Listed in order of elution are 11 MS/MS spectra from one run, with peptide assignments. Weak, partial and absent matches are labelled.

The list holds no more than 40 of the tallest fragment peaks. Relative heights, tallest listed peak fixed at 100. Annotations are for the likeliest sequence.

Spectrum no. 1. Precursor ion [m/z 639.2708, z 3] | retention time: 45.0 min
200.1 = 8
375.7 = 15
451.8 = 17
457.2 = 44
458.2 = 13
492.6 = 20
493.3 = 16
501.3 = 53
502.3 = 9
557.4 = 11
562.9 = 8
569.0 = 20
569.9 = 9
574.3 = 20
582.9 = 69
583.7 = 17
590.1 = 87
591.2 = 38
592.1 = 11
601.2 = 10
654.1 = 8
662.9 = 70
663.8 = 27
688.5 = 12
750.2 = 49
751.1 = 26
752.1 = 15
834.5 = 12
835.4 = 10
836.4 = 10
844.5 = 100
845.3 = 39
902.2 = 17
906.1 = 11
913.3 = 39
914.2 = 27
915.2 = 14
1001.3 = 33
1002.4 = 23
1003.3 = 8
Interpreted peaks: y5 = 590.1, y6 = 750.2, y6++ = 375.7, y7 = 913.3, y7++ = 457.2, y13+++ = 557.4, y2-H2O = 200.1, y4 or b8-H2O++ = 493.3, y5 isotope = 591.2, y6 isotope = 751.1, y7 isotope = 914.2
Sequence: FVFHN[+0.9840]EQ[+0.9840]VYC[+57.0215]PDC[+57.0215]AK
Confidence in the match: 75%
Close rivals: something else 25%

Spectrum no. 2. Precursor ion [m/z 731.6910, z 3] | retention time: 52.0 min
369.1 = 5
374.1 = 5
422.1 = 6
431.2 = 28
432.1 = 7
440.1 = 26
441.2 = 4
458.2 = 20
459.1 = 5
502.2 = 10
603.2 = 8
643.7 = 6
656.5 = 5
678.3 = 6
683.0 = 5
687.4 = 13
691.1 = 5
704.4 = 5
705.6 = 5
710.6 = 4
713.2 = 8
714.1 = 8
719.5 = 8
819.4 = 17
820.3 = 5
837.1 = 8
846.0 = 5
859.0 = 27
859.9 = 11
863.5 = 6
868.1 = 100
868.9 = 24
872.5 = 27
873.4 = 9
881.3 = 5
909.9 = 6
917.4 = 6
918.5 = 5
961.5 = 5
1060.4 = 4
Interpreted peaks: y3 = 374.1, y4 = 431.2, y5 = 502.2, y6 = 603.2, y17++ = 868.1, y18++ = 917.4, b5 = 458.2, b14++ = 687.4, b17++ = 846.0, b18++ = 881.3, b19++ = 909.9, y17-H2O++ = 859.0, b5-H2O = 440.1, b14-H2O++ = 678.3, b18-H2O++ = 872.5, y8 or y16++ = 819.4, y4 isotope = 432.1, b5-H2O isotope = 441.2, b5 isotope = 459.1
Sequence: SLASVPQQ[+0.9840]NGFSGVSETAGAQR at M+1
Confidence in the match: 55%
Close rivals: SLASVPQ[+0.9840]QNGFSGVSETAGAQR at M+1 35%

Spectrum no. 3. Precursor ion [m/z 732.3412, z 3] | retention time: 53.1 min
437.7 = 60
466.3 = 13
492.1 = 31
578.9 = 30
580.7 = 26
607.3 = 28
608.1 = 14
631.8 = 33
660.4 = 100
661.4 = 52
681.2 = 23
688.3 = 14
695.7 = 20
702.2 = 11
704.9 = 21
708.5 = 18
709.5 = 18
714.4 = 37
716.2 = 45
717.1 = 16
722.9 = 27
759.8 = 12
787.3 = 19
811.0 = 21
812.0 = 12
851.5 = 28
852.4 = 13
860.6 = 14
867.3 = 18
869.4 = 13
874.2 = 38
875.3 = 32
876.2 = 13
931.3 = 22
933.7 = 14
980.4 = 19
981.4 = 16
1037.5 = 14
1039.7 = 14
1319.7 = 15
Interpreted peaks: y6 = 716.2, y7 = 787.3, y10++ = 580.7, y12++ = 702.2, y14++ = 759.8, y15++ = 811.0, y16++ = 860.6, b13++ = 704.9, y16-H2O++ = 851.5, y6 isotope = 717.1
Sequence: SMEQVCGGDKPYIAPSDLER
Confidence in the match: 90%
Explained intensity: 22%

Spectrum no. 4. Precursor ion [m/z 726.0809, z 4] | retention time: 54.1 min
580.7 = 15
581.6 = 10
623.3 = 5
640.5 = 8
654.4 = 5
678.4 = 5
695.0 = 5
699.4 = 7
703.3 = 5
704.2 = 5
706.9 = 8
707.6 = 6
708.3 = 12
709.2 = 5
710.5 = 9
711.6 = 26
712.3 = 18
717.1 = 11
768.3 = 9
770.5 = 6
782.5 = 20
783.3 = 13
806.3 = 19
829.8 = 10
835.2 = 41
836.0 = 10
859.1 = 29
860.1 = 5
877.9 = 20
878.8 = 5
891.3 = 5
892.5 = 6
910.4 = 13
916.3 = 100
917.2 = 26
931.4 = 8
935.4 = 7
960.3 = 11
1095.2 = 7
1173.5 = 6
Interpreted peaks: y6 = 711.6, y7 = 768.3, y8 = 931.4, y15++ = 891.3, y16++ = 960.3, y16+++ = 640.5, y18+++ = 706.9, y21+++ = 782.5, y22+++ = 806.3, y23+++ = 835.2, y25+++ = 877.9, y26+++ = 916.3, b19++ = 892.5
Sequence: GPN[+0.9840]GASAGVAAQHSQC[+57.0215]FAAWYGHC[+57.0215]PGLK at M+1
Confidence in the match: 90%
Explained intensity: 52%

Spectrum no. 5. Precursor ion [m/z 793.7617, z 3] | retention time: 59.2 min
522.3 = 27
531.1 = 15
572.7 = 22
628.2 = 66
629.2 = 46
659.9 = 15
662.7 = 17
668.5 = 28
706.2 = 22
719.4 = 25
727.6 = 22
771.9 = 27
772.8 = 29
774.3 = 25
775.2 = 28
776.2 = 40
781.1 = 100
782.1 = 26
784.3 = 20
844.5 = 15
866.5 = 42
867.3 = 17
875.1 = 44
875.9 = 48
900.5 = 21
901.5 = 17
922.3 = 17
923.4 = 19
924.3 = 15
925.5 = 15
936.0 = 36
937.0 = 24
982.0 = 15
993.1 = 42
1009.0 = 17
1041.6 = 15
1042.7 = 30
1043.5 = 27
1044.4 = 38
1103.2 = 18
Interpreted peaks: -
Sequence: no confident match

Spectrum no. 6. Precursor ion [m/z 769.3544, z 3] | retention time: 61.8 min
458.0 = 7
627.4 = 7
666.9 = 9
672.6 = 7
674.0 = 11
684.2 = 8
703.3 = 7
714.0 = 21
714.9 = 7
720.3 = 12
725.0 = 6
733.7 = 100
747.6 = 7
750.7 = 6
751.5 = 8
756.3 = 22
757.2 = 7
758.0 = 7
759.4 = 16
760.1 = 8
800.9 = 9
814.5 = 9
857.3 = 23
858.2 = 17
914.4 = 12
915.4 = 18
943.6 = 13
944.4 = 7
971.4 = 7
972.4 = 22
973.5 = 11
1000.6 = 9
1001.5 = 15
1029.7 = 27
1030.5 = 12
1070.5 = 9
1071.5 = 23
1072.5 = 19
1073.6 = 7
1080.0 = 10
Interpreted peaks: y6 = 703.3, y14++ = 800.9, y17++ = 915.4, y18++ = 943.6, y20++ = 1029.7, b11 = 1070.5, b21++ = 1080.0
Sequence: C[+57.0215]SGN[+0.9840]GGGDVHQGFQSLLTEVNK at M+1
Confidence in the match: 55%
Close rivals: C[+57.0215]SGNGGGDVHQ[+0.9840]GFQSLLTEVNK at M+1 25%; something else 20%

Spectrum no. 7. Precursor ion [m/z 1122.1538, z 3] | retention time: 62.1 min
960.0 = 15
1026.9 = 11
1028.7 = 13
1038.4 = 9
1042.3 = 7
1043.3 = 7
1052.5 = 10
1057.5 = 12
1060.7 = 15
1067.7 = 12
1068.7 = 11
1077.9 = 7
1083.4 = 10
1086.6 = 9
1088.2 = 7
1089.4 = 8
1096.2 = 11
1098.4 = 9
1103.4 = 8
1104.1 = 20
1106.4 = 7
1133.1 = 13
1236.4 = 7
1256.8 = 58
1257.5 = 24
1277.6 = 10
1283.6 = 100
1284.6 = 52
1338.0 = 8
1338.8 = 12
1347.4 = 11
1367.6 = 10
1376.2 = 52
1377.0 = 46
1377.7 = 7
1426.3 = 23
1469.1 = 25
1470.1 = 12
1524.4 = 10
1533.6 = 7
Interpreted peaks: y19++ = 1042.3, y20++ = 1106.4, y23++ = 1283.6, y24++ = 1347.4, y25++ = 1376.2, y27++ = 1469.1, y28++ = 1533.6, y29+++ = 1060.7, b20++ = 1052.5
Sequence: IALESVGQPEEQMESGNC[+57.0215]SGGDDDWTHLSSK at M+1
Confidence in the match: 85%
Close rivals: something else 15%
Explained intensity: 33%

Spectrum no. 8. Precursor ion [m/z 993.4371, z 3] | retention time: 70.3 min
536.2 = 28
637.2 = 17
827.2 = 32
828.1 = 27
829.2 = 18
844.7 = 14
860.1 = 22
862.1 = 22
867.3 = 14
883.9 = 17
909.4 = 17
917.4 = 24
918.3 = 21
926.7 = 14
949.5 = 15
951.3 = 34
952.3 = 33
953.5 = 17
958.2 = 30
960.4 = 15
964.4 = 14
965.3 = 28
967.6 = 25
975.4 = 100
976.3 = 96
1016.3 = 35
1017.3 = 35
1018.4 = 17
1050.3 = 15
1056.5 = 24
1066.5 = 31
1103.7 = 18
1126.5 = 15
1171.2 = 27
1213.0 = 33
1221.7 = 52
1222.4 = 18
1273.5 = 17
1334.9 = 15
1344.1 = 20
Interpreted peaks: y5 = 637.2, y7 = 867.3, y9 = 1126.5, y10 = 1273.5, b14++ = 926.7, b18++ = 1171.2, b7-NH3 = 909.4, b14-H2O++ = 917.4, y4 or b4 = 536.2, y19++ or b19++ = 1221.7, b21++ or y21-H2O++ = 1334.9
Sequence: YQEDFENMKDQIYFMQTETPEYK at M+1
Confidence in the match: 40%
Close rivals: YQEDFEN[+0.9840]MKDQIYFMQTETPEYK 10%; YQEDFENMKDQ[+0.9840]IYFMQTETPEYK 5%; something else 45%

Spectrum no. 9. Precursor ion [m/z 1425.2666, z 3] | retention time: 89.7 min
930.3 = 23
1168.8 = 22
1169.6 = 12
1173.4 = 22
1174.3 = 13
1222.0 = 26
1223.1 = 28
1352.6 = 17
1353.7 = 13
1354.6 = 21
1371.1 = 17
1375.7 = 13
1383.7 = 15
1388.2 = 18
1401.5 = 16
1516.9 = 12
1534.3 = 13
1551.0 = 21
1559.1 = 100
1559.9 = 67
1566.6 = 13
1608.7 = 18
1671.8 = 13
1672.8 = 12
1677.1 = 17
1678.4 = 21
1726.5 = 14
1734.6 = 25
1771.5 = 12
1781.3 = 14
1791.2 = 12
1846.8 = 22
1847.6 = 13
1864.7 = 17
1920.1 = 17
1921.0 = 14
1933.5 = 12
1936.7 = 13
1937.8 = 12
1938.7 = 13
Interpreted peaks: y8 = 930.3, y10 = 1173.4, y20++ = 1168.8, y26++ = 1516.9, y29++ = 1678.4, y30++ = 1734.6, y31++ = 1791.2, y32++ = 1864.7, b27++ = 1551.0, b28++ = 1608.7, y10 isotope = 1174.3
Sequence: EGVMEFLLAN[+0.9840]HPLDC[+57.0215]PIC[+57.0215]DQ[+0.9840]GGEC[+57.0215]DLQDQSMMFGSDR
Confidence in the match: 15%
Close rivals: EGVMEFLLAN[+0.9840]HPLDC[+57.0215]PIC[+57.0215]DQGGEC[+57.0215]DLQ[+0.9840]DQSMMFGSDR 15%; EGVMEFLLANHPLDC[+57.0215]PIC[+57.0215]DQ[+0.9840]GGEC[+57.0215]DLQ[+0.9840]DQSMMFGSDR 15%; EGVMEFLLANHPLDC[+57.0215]PIC[+57.0215]DQGGEC[+57.0215]DLQ[+0.9840]DQSMMFGSDR at M+1 10%; something else 45%

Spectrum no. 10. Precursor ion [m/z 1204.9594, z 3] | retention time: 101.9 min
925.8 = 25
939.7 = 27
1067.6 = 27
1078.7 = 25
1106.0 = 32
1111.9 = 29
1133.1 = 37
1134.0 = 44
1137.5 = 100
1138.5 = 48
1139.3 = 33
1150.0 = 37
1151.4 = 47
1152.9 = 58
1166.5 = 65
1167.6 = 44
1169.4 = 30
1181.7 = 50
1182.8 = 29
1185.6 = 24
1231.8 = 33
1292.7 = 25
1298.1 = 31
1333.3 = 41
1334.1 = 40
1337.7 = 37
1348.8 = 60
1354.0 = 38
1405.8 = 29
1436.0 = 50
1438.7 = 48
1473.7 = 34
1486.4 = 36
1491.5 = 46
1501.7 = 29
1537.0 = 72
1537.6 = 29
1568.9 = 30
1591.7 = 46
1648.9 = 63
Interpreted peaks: y10 = 1067.6, y11 = 1166.5, y23++ = 1133.1, y27++ = 1333.3, b11 = 1151.4, y11 isotope = 1167.6
Sequence: KLDALTTGFGFPVGAATLADEVGVDVAQHVAEDLGK at M+1
Confidence in the match: 25%
Close rivals: KLDALTTGFGFPVGAATLADEVGVDVAQ[+0.9840]HVAEDLGK 25%; something else 50%

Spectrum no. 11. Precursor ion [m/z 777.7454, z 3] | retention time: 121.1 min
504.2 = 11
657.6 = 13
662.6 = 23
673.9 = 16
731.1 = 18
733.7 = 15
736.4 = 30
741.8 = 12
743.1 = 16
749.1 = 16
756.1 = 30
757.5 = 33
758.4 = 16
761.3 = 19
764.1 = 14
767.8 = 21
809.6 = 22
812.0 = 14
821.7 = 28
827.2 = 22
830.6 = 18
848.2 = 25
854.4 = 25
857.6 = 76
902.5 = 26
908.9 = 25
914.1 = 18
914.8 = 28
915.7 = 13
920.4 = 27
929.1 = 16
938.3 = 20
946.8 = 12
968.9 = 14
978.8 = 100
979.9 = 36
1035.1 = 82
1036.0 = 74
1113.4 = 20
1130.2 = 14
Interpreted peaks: y6 = 761.3, y10++ = 657.6, y12++ = 757.5, y14++ = 857.6, y15++ = 914.1, y16++ = 978.8, y17++ = 1035.1, b4 = 504.2
Sequence: NFLELAESILEYFRPYLGR at M+1
Confidence in the match: 99%
Explained intensity: 33%

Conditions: Protein digestion was performed with trypsin. Ion dissociation was performed by CID. Fragment masses are of low resolution, good to about 0.5 m/z.